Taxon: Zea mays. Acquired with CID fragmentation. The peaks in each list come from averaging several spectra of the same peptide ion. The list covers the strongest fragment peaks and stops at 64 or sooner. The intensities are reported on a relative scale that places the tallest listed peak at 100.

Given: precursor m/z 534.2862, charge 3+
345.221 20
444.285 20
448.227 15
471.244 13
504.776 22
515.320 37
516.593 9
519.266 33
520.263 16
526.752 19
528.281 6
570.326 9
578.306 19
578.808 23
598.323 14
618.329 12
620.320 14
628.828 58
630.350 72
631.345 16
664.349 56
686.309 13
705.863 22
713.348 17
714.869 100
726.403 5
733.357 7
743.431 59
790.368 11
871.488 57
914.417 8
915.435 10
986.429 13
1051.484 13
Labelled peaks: 345.221 y3, 444.285 y4, 515.320 y5, 630.350 y6, 743.431 y7, 871.488 y8, 504.776 y9²⁺, 578.306 y10²⁺, 714.869 y13²⁺, 726.403 y7-NH3, 705.863 y13-H2O²⁺, 528.281 prec-H2O³⁺, 578.808 y10²⁺ isotope, 631.345 y6 isotope
Proposed peptide: ATTATFHQLDAVAVR - 99%
Molecular formula: C70H113N21O22; Calculated mass: 1599.8369 Da